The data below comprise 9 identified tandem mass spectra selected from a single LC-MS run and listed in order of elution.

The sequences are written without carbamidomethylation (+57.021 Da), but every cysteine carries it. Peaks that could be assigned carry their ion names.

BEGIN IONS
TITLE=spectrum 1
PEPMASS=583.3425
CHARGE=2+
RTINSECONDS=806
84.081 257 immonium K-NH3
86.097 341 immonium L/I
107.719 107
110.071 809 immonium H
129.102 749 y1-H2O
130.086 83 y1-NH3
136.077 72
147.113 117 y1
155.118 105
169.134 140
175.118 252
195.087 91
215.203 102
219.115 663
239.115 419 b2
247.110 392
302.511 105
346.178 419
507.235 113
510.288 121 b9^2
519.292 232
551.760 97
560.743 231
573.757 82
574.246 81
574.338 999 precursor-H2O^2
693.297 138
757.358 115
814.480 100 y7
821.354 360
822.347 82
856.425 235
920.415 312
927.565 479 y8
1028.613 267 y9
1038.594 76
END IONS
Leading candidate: HTLGNQVIRK
Estimated probability: 90%
PTMs: none | Share of listed intensity explained: 51% | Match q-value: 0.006 | Measured neutral mass: 1164.670 Da

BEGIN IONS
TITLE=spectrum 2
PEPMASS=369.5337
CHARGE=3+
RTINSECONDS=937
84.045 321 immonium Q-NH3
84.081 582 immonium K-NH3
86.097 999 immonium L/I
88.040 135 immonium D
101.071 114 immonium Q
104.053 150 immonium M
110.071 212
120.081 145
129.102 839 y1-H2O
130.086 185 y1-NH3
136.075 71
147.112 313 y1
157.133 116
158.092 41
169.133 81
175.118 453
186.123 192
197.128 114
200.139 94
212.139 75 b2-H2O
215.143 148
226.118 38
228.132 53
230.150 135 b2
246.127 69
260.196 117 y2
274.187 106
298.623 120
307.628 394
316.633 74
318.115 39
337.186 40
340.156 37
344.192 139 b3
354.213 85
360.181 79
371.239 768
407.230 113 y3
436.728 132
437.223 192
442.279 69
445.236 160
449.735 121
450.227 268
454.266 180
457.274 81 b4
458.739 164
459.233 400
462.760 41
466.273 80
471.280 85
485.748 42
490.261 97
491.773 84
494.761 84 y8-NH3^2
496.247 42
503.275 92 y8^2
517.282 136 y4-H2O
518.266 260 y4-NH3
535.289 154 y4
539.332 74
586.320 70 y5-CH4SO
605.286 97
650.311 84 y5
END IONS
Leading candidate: TKNLDQM[Oxidation]LK
Estimated probability: 99%
PTMs: oxidation on M7 | Share of listed intensity explained: 47% | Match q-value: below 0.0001 | Measured neutral mass: 1105.579 Da

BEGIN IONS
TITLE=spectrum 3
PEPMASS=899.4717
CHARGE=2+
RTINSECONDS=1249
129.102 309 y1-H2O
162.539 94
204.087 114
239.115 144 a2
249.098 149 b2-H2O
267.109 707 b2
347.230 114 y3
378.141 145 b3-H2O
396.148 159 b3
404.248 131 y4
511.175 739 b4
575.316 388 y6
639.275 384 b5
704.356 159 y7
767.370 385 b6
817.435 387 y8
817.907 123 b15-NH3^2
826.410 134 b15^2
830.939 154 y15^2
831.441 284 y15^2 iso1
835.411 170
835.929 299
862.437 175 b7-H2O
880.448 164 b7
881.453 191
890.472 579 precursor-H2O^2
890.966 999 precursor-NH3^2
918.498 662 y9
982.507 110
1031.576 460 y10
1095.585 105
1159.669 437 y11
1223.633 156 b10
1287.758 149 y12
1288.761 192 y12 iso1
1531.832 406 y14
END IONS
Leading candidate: HEEDKKITLEGNGSLK
Estimated probability: 99%
PTMs: none | Share of listed intensity explained: 90% | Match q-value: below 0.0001 | Organism: Nasonia vitripennis | Measured neutral mass: 1796.929 Da

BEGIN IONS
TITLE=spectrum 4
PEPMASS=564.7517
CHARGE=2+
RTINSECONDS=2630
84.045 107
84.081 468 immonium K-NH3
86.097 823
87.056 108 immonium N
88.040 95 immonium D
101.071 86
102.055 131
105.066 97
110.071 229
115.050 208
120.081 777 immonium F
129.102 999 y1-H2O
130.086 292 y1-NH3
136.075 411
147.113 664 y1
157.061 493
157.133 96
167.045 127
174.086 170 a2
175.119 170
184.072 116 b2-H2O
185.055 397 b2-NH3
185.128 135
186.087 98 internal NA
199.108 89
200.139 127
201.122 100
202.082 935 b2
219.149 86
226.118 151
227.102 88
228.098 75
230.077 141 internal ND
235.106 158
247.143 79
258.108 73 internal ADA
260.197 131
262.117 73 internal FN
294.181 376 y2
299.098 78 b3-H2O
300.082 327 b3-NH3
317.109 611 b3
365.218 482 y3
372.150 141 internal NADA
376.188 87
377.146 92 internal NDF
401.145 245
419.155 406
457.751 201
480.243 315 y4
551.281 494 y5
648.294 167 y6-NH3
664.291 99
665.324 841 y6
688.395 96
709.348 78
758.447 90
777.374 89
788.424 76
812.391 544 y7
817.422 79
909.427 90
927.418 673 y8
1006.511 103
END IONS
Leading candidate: SNDFNADAFK
Estimated probability: 99%
PTMs: none | Share of listed intensity explained: 64% | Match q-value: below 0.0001 | Organism: Nasonia vitripennis | Measured neutral mass: 1127.489 Da

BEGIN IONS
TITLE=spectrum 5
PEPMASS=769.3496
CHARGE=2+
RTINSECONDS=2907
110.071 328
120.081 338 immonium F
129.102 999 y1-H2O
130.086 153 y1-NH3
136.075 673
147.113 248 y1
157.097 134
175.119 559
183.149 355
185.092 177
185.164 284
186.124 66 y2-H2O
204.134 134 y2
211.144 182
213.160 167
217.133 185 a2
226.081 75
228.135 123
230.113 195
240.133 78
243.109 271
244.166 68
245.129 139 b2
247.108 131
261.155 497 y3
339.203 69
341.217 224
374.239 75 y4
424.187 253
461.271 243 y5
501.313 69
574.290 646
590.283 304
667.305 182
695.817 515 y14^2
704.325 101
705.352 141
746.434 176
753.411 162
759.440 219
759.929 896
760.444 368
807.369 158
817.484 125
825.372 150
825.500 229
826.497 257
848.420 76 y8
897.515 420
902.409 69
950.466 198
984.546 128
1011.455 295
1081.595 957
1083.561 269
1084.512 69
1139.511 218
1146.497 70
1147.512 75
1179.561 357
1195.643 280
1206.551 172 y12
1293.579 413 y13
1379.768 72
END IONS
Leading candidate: FPSGGDENCISIGGK
Estimated probability: 99%
PTMs: only the fixed ones | Share of listed intensity explained: 26% | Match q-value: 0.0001 | Measured neutral mass: 1536.685 Da

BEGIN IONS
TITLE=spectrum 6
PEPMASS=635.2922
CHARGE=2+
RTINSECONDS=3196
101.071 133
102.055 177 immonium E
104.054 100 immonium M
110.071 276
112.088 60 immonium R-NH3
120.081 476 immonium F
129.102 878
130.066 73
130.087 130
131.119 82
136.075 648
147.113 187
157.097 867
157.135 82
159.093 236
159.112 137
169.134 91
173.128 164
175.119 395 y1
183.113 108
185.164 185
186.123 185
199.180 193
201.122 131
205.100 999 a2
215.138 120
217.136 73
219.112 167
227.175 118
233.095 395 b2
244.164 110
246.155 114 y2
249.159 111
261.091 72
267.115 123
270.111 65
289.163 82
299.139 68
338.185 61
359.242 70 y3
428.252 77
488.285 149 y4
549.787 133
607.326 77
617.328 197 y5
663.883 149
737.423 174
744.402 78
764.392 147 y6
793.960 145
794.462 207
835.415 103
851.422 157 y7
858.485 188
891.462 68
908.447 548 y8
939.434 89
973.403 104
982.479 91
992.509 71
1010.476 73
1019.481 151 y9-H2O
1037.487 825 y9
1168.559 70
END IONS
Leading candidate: TMEGSFEEIAR
Estimated probability: 99%
PTMs: none | Share of listed intensity explained: 39% | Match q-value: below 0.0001 | Organism: Nasonia vitripennis | Measured neutral mass: 1268.570 Da

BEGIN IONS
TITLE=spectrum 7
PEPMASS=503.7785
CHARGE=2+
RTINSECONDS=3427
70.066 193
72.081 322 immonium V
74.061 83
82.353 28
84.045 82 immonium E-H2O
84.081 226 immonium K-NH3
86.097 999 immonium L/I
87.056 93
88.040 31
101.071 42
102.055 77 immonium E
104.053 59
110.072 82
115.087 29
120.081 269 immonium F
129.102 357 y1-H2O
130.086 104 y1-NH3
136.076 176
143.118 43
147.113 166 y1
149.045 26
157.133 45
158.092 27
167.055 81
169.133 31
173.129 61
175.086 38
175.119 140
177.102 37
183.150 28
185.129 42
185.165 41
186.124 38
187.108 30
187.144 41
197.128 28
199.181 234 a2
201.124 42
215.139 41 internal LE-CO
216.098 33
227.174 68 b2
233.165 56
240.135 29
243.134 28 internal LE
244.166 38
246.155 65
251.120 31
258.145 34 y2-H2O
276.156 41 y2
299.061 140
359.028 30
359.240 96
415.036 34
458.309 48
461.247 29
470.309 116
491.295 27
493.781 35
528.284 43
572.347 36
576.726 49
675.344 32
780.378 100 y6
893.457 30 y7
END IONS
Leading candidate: LLEEFVEK
Estimated probability: 98%
PTMs: none | Share of listed intensity explained: 55% | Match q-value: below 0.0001 | Measured neutral mass: 1005.542 Da

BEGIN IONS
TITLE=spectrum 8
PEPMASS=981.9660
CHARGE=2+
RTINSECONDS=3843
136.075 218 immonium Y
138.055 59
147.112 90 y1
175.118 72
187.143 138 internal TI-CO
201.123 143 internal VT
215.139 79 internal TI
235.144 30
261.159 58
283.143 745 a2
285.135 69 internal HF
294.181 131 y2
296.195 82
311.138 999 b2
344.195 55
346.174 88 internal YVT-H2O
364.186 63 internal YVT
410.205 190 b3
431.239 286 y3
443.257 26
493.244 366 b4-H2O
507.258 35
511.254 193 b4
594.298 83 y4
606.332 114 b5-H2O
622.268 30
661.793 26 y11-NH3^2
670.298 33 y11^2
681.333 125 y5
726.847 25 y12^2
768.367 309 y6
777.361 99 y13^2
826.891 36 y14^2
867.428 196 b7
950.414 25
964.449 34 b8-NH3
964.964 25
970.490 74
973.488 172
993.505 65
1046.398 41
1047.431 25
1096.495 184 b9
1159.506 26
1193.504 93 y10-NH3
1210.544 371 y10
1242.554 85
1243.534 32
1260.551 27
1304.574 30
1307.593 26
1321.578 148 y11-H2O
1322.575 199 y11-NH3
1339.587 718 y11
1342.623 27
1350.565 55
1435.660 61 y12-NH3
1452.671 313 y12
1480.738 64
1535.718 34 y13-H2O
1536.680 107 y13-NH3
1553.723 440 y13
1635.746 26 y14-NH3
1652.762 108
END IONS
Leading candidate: FYVTIENNDVSSYHFK
Estimated probability: 99%
PTMs: none | Share of listed intensity explained: 85% | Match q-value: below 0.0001 | Organism: Nasonia vitripennis | Measured neutral mass: 1961.917 Da

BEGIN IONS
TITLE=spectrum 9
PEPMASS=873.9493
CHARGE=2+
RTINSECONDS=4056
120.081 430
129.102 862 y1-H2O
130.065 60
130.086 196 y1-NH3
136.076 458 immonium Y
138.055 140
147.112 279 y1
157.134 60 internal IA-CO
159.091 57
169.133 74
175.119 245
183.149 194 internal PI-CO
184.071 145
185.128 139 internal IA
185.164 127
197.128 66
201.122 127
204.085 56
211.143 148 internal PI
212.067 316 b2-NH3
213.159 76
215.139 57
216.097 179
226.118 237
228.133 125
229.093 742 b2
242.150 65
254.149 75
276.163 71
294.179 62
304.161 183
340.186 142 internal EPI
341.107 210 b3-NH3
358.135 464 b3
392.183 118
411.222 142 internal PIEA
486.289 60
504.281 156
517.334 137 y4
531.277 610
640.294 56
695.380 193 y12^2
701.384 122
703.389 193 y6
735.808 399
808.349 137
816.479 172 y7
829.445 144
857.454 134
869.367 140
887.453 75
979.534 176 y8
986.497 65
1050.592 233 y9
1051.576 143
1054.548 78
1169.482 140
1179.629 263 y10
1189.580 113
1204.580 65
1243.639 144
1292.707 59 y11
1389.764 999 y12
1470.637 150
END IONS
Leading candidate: NNEPIEAYIADLKEK
Estimated probability: 99%
PTMs: none | Share of listed intensity explained: 54% | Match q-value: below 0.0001 | Organism: Nasonia vitripennis | Measured neutral mass: 1745.884 Da

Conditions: The sample is from Nasonia vitripennis. Protease for the digest: trypsin. For these measurements the instrument was Q Exactive HF.